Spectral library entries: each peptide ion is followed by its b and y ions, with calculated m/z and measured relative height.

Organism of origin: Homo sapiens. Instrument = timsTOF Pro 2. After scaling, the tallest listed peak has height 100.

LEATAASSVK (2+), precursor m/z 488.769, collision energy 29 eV
243.134(61) = b2
314.171(32) = b3
333.213(100) = y3
415.219(23) = b4
420.245(35) = y4
491.282(43) = y5
557.293(22) = b6
562.320(10) = y6
663.367(44) = y7
731.357(65) = b8
734.404(23) = y8
863.447(73) = y9

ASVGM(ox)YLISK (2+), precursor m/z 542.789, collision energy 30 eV
234.145(29) = y2
258.145(6) = b3
347.229(30) = y3
460.313(37) = y4
623.376(13) = y5
625.265(20) = b6
738.349(21) = b7
770.412(30) = y6
827.433(100) = y7
851.433(15) = b8
926.502(6) = y8
1013.534(8) = y9

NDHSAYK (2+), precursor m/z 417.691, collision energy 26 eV
310.176(39) = y2
367.136(68) = b3
381.213(68) = y3
454.168(75) = b4
468.245(96) = y4
525.205(36) = b5
605.304(100) = y5
688.269(14) = b6
720.331(70) = y6

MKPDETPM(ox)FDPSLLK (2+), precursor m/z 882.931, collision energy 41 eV
260.143(61) = b2
373.281(77) = y3
460.313(39) = y4
472.222(20) = b4
557.366(74) = y5
672.393(100) = y6
702.313(85) = b6
1164.597(87) = y10
1208.496(62) = b10

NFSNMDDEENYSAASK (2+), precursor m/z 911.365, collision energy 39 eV
234.145(84) = y2
262.119(56) = b2
305.182(100) = y3
349.151(53) = b3
376.219(26) = y4
463.194(32) = b4
463.251(58) = y5
594.234(25) = b5
626.314(15) = y6
709.261(68) = b6
740.357(27) = y7
869.400(12) = y8
1113.469(36) = y10
1359.479(14) = b11

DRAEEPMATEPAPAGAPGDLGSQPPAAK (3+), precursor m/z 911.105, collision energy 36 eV
386.240(32) = y4
450.698(48) = b8++
483.293(25) = y5
501.221(17) = b9++
565.743(47) = b10++
569.299(74) = y12++
601.258(39) = b5
614.269(20) = b11++
633.328(38) = y14++
649.788(44) = b12++
698.310(7) = b6
698.314(8) = b13++
698.383(16) = y7
717.373(100) = y16++
733.833(26) = b14++
755.405(34) = y8
762.343(34) = b15++
797.862(68) = b16++
801.418(40) = y18++
829.351(18) = b7
846.388(30) = b17++
865.939(18) = y19++
868.489(16) = y9
874.899(7) = b18++
900.388(28) = b8
916.463(37) = y20++
932.413(34) = b19++
951.981(26) = y21++
1001.436(8) = b9
1040.537(7) = y11
1066.028(20) = y23++
1125.011(16) = b23++
1130.478(14) = b10
1137.590(23) = y12
1298.568(18) = b12
1594.717(21) = b16